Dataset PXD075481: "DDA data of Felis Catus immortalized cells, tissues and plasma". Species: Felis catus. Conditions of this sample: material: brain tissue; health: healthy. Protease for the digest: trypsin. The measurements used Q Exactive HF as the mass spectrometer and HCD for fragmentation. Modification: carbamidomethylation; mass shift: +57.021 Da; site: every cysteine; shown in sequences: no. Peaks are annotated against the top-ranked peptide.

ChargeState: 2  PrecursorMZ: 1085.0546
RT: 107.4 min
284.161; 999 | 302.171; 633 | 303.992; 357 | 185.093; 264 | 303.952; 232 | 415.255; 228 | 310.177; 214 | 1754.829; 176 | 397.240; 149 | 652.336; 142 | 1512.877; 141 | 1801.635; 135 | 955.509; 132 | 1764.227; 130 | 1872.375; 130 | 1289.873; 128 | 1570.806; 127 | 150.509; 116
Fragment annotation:
| m/z | ion |
|---|---|
| 284.16 | b3-H2O |
| 302.17 | b3 |
| 185.09 | b2-H2O |
| 415.26 | b4 |
| 310.18 | y2 |
| 1754.83 | y15 |
| 397.24 | b4-H2O |
| 652.34 | y5 |
Peptide call: TTVLLADINDFNTVNEVYK - tentative
Neutral mass: 2168.095 Da